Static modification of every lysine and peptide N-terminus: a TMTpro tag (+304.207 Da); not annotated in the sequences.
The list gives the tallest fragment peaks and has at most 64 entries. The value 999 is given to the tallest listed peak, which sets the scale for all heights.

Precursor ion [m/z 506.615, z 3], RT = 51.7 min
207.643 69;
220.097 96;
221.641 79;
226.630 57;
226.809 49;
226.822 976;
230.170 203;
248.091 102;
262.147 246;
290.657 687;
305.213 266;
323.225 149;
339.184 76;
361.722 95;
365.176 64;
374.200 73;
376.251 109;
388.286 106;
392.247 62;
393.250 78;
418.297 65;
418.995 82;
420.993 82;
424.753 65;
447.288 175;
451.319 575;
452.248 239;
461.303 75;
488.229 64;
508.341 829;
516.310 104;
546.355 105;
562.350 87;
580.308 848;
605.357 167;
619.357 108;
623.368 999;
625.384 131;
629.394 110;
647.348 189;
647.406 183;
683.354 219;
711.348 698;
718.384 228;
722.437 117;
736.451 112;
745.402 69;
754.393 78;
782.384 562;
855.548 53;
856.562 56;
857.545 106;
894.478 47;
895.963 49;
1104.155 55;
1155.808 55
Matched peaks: 305.213: tag ion; 451.319: y1; 452.248: b1; 508.341: y2; 516.310: b3-CH4SO; 580.308: b3; 605.357: y3-H2O; 623.368: y3; 647.348: b4-CH4SO; 683.354: a4; 711.348: b4; 718.384: b5-CH4SO; 736.451: y4; 754.393: a5; 782.384: b5
Top hit: M[Oxidation]AGMAIDGK, 99%
Calculated mass: 1516.8239 Da
Cleavages seen: 7 of 8
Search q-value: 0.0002
Residues whose order the peaks leave open: A2-G3

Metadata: Proteolysis: trypsin. The mass spectrometer was Orbitrap Fusion Lumos.